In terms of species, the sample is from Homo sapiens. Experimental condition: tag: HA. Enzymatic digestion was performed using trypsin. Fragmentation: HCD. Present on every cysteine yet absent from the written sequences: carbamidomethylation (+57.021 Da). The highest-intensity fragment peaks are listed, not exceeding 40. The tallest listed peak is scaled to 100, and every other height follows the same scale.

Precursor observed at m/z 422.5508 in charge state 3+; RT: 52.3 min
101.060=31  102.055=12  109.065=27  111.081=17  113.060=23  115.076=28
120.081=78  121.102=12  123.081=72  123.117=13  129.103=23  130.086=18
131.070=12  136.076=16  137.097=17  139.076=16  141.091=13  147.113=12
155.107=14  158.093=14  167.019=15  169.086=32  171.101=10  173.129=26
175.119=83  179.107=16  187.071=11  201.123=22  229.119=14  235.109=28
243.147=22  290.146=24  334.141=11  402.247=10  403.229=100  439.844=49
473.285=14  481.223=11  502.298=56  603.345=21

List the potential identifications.
LDFGETTVLDR - 0.99

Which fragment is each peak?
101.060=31[n/a]  102.055=12[imm E]  109.065=27[n/a]  111.081=17[n/a]  113.060=23[n/a]  115.076=28[n/a]
120.081=78[imm F]  121.102=12[n/a]  123.081=72[n/a]  123.117=13[n/a]  129.103=23[n/a]  130.086=18[n/a]
131.070=12[n/a]  136.076=16[n/a]  137.097=17[n/a]  139.076=16[n/a]  141.091=13[n/a]  147.113=12[n/a]
155.107=14[n/a]  158.093=14[y1-NH3+]  167.019=15[n/a]  169.086=32[n/a]  171.101=10[n/a]  173.129=26[n/a]
175.119=83[y1+]  179.107=16[n/a]  187.071=11[n/a]  201.123=22[a2+]  229.119=14[b2+]  235.109=28[n/a]
243.147=22[n/a]  290.146=24[y2+]  334.141=11[FGE internal]  402.247=10[n/a]  403.229=100[y3+]  439.844=49[n/a]
473.285=14[n/a]  481.223=11[n/a]  502.298=56[y4+]  603.345=21[y5+]

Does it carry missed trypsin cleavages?
It has none.

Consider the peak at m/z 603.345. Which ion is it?
For m/z 603.345, the assignment is y5+: the last 5 residues (TVLDR), charge 1+.

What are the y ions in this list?
y1, y2, y3, y4 and y5.

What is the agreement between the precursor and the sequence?
The computed m/z is 422.5506; the error is therefore +0.5 ppm.